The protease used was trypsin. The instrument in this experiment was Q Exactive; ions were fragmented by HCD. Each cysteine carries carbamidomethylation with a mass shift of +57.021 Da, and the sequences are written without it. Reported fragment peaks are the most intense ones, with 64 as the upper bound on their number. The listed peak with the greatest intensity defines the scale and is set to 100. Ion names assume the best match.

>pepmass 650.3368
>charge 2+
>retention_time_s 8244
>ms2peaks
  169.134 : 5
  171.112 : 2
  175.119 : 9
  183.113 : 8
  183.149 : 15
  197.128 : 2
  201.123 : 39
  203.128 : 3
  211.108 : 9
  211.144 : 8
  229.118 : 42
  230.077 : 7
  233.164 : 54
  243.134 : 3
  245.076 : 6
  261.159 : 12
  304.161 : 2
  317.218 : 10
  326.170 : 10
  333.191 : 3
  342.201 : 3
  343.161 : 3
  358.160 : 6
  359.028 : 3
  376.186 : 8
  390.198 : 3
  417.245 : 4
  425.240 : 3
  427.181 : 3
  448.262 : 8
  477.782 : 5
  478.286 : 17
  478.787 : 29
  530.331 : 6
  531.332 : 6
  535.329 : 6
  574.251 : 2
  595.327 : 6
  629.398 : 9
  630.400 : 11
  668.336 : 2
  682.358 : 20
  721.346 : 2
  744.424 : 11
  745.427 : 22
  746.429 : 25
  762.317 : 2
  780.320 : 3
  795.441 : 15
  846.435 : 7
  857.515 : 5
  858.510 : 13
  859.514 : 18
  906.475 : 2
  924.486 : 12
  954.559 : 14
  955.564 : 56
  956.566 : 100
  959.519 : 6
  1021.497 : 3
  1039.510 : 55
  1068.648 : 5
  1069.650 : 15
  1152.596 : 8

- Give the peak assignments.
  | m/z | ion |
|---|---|
| 1039.510 | y9 |
| 233.164 | a2 |
| 682.358 | y6 |
| 795.441 | y7 |
| 261.159 | b2 |
| 924.486 | y8 |
| 317.218 | y3 |
| 1152.596 | y10 |
| 376.186 | b3 |
| 448.262 | y4 |
| 358.160 | internal LDE |
| 595.327 | y5 |
| 1021.497 | y9-H2O |
| 906.475 | y8-H2O |

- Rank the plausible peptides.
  {"FLDELSFMGIK": "very high, 99%"}